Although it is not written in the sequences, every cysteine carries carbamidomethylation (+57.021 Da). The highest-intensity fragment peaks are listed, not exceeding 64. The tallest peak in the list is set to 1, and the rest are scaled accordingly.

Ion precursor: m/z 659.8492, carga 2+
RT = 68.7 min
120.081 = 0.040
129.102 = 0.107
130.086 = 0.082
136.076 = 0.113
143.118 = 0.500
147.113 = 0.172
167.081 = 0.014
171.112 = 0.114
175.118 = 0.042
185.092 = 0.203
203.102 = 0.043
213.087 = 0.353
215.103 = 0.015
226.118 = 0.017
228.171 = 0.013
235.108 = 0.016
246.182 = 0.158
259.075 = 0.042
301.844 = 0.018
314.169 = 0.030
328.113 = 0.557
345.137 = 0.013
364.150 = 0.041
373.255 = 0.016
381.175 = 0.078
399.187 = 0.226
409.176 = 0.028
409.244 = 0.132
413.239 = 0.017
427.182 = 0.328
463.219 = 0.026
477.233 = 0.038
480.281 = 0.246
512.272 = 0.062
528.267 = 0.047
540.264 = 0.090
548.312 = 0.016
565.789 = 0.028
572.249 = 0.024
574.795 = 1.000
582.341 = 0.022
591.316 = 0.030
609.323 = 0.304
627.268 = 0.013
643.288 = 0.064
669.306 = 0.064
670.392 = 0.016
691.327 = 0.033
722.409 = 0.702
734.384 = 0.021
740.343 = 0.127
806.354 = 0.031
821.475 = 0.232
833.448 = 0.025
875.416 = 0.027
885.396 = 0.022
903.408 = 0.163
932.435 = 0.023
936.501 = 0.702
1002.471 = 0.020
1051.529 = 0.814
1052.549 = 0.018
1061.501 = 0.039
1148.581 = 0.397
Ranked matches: {"GLPDDVIEAYVK": "99%"}
Mods: none
Elemental formula: C60H95N13O20
Theoretical neutral mass: 1317.6816 Da
Error: +1.7 ppm
Share of listed intensity explained: 85%
Backbone bonds with an ion: 10 of 11
Fragment annotation:
120.081 = 0.040 <unassigned>
129.102 = 0.107 <y1-H2O+>
130.086 = 0.082 <y1-NH3+>
136.076 = 0.113 <imm Y>
143.118 = 0.500 <a2+>
147.113 = 0.172 <y1+>
167.081 = 0.014 <unassigned>
171.112 = 0.114 <b2+>
175.118 = 0.042 <unassigned>
185.092 = 0.203 <int. PD-CO>
203.102 = 0.043 <unassigned>
213.087 = 0.353 <int. PD>
215.103 = 0.015 <int. DV>
226.118 = 0.017 <unassigned>
228.171 = 0.013 <y2-H2O+>
235.108 = 0.016 <int. AY>
246.182 = 0.158 <y2+>
259.075 = 0.042 <unassigned>
301.844 = 0.018 <unassigned>
314.169 = 0.030 <int. IEA>
328.113 = 0.557 <int. PDD>
345.137 = 0.013 <unassigned>
364.150 = 0.041 <int. EAY>
373.255 = 0.016 <unassigned>
381.175 = 0.078 <unassigned>
399.187 = 0.226 <unassigned>
409.176 = 0.028 <unassigned>
409.244 = 0.132 <y3+>
413.239 = 0.017 <int. VIEA>
427.182 = 0.328 <int. PDDV>
463.219 = 0.026 <int. EAYV>
477.233 = 0.038 <int. IEAY>
480.281 = 0.246 <y4+>
512.272 = 0.062 <unassigned>
528.267 = 0.047 <unassigned>
540.264 = 0.090 <int. PDDVI>
548.312 = 0.016 <unassigned>
565.789 = 0.028 <y10-H2O++>
572.249 = 0.024 <unassigned>
574.795 = 1.000 <y10++>
582.341 = 0.022 <unassigned>
591.316 = 0.030 <y5-H2O+>
609.323 = 0.304 <y5+>
627.268 = 0.013 <unassigned>
643.288 = 0.064 <unassigned>
669.306 = 0.064 <int. PDDVIE>
670.392 = 0.016 <unassigned>
691.327 = 0.033 <unassigned>
722.409 = 0.702 <y6+>
734.384 = 0.021 <unassigned>
740.343 = 0.127 <unassigned>
806.354 = 0.031 <unassigned>
821.475 = 0.232 <y7+>
833.448 = 0.025 <unassigned>
875.416 = 0.027 <unassigned>
885.396 = 0.022 <unassigned>
903.408 = 0.163 <unassigned>
932.435 = 0.023 <unassigned>
936.501 = 0.702 <y8+>
1002.471 = 0.020 <unassigned>
1051.529 = 0.814 <y9+>
1052.549 = 0.018 <unassigned>
1061.501 = 0.039 <unassigned>
1148.581 = 0.397 <y10+>

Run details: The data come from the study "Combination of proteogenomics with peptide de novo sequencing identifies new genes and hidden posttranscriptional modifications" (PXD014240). Material from Sordaria macrospora was analysed. Digestion of the proteins employed trypsin.